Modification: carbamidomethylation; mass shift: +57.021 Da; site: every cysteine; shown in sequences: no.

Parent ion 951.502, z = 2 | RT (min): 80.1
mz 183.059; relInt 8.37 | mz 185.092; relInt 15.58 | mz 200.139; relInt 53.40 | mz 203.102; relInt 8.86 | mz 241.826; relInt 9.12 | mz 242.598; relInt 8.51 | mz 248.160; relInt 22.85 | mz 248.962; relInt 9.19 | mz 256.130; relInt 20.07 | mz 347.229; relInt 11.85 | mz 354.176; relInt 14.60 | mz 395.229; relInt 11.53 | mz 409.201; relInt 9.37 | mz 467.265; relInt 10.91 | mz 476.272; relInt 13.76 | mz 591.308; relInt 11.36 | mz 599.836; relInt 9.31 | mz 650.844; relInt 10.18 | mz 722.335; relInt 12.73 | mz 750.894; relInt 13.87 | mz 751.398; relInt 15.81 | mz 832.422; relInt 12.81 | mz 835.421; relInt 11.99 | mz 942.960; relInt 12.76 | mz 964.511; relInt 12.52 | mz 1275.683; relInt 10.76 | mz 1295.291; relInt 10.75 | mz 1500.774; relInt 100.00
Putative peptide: TTAKPQQIQALMDEVTK (99%)
Theoretical neutral mass: 1900.9928 Da; Matched intensity: 69%; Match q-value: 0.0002; Source protein: Methionine--tRNA ligase, cytoplasmic (MARS1, P56192); Position in protein: 835-851; Termini: one end was not made by the enzyme; Order not fixed by the main ion series: A3-K4, P5-A10, M12-D13, T16-K17
What each peak is: 185.092: b2-H2O; 200.139: internal-AK; 203.102: b2; 248.160: y2; 256.130: b3-H2O; 347.229: y3; 354.176: internal-PQQ; 467.265: internal-PQQI; 476.272: y4; 722.335: y6; 750.894: y13 2+; 751.398: y13 2+ isotope; 835.421: y7; 1500.774: y13

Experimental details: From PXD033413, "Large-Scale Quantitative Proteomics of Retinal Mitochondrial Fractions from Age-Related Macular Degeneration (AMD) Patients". Sample from Homo sapiens. Sample conditions: material: retinal pigment epithelium, organelle-enriched fraction; clinical group: early AMD (Minnesota Grading System stage 2). The protease here was trypsin. The spectra were recorded on Orbitrap Fusion Lumos.